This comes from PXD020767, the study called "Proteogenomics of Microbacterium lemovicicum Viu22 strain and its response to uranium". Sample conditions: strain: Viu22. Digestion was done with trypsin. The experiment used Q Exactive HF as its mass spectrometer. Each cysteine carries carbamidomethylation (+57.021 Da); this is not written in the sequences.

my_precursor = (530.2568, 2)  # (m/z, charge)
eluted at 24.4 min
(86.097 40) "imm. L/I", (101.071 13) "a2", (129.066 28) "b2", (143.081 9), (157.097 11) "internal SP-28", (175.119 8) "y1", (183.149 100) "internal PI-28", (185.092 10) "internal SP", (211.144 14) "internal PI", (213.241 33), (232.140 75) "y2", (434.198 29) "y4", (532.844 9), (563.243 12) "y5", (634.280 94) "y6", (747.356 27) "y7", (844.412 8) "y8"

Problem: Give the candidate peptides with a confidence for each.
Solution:
1) GASPIAESDGR 99%

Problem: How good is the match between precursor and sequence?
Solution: The calculated m/z equals 530.2569; accordingly, the error equals -0.2 ppm.

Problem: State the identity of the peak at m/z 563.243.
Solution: Identity of m/z 563.243: y5 - the last 5 residues (ESDGR), charge 1+.

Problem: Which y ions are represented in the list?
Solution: y1, y2, y4, y5, y6, y7 and y8.

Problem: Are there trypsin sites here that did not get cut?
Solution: Missed cleavages: none.